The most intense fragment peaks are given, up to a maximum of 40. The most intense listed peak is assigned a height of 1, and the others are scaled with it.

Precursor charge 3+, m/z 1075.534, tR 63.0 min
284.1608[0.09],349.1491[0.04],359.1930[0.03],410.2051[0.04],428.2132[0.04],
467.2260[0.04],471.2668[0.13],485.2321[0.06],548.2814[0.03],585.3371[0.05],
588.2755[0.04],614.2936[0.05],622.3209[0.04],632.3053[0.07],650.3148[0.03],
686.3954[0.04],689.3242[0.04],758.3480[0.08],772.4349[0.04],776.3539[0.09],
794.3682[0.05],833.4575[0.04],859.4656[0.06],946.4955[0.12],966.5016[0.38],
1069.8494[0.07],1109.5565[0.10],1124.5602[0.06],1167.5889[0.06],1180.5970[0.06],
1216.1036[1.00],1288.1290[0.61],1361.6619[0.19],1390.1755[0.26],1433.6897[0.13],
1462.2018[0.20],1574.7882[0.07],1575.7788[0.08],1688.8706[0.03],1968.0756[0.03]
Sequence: TSLGSGFGSPSVTDSRPLNPSAYSSSTLPAQR 90%
Mods: none; Calculated monoisotopic mass: 3223.5745 Da; Share of listed intensity explained: 89%; Backbone bonds with an ion: 15 of 31; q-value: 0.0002; Protein's organism: Mus musculus
Peak assignments: 284.16: b(3)-H2O | 349.15: internal GSGF | 359.19: b(4) | 428.21: b(5)-H2O | 471.27: y(4) | 485.23: b(6)-H2O | 622.32: a(7) | 632.31: b(7)-H2O | 650.31: b(7) | 689.32: b(8)-H2O | 772.43: y(7) | 776.35: b(9)-H2O | 794.37: b(9) | 859.47: y(8) | 946.50: y(9) | 966.50: y(18)^2 | 1069.85: parent-NH3^3 | 1109.56: y(10) | 1167.59: y(22)^2 | 1180.60: y(11) | 1216.10: y(23)^2 | 1288.13: y(25)^2 | 1361.66: y(26)^2 | 1390.18: y(27)^2 | 1433.69: y(28)^2 | 1462.20: y(29)^2 | 1574.79: y(15)-NH3 | 1575.78: y(15)-NH3 M+1 | 1688.87: y(16)

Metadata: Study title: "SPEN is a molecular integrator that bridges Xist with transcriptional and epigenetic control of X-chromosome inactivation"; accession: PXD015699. The analysed material came from Mus musculus. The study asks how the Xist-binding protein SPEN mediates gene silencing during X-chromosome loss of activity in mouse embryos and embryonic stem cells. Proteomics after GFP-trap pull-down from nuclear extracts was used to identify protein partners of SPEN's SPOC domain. The sample: material: nuclear extract; extract: GFP-trap immunoprecipitate. The peptides come from proteins digested with trypsin. These are HCD spectra acquired on Q Exactive HF-X.